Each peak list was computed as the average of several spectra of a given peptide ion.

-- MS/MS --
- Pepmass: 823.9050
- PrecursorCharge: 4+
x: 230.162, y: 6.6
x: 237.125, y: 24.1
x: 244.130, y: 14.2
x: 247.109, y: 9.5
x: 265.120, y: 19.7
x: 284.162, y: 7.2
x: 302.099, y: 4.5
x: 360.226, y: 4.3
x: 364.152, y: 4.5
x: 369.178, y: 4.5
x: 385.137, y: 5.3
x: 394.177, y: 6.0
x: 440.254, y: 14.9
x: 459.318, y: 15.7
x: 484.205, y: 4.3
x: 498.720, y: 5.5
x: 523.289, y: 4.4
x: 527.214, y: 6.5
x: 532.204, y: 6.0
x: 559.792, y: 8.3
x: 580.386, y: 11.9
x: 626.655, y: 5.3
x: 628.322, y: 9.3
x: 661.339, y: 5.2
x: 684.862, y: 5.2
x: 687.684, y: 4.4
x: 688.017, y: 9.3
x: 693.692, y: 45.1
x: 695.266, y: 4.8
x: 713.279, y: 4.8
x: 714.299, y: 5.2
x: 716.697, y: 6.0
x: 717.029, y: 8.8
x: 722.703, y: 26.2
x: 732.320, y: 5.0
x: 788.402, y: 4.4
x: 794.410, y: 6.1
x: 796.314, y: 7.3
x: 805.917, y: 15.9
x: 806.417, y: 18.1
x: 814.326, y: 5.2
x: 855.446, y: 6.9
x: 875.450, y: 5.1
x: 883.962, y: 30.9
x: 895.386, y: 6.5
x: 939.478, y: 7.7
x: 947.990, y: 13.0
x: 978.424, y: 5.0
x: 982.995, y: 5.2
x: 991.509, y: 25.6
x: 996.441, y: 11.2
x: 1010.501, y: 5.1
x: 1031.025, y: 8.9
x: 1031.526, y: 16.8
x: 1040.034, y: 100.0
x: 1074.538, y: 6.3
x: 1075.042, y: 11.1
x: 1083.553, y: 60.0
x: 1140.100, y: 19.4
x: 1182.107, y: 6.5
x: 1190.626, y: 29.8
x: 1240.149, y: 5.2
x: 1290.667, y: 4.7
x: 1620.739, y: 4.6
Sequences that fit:
1. YTFDGETVTLSPSQGVNQLHGGPEGFDKRR [high, 99%]
Mods: none
Theoretical neutral mass: 3291.5909 Da
Protein match: Aldose 1-epimerase (galM, P0A9C3)
Protein's organism: Escherichia coli
Peak assignments:
ion	m/z
y(3)	459.318
y(3)(2+)	230.162
y(10)(2+)	559.792
y(11)(2+)	628.322
y(12)(2+)	684.862
y(14)(2+)	805.917
y(15)(2+)	855.446
y(16)(2+)	883.962
y(17)(2+)	947.990
y(18)(2+)	991.509
y(18)(3+)	661.339
y(19)(2+)	1040.034
y(19)(3+)	693.692
y(20)(2+)	1083.553
y(20)(3+)	722.703
y(21)(2+)	1140.100
y(22)(2+)	1190.626
y(23)(2+)	1240.149
y(24)(2+)	1290.667
b(2)	265.120
b(4)	527.214
b(6)	713.279
b(7)	814.326
y(16)-NH3(2+)	875.450
y(17)-NH3(2+)	939.478
y(18)-NH3(2+)	982.995
y(19)-H2O(2+)	1031.025
y(19)-NH3(2+)	1031.526
y(20)-H2O(2+)	1074.538
y(20)-NH3(2+)	1075.042
y(22)-NH3(2+)	1182.107
b(2)-H2O	247.109
b(3)-H2O	394.177
b(6)-H2O	695.266
b(7)-H2O	796.314
b(8)-H2O	895.386
b(9)-H2O	996.441
a(2)	237.125
int. DK	244.130
int. DGE	302.099
int. TFD	364.152
y(14)(2+) iso1	806.417

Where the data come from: Organism(s): Escherichia coli. Precursors were fragmented using HCD.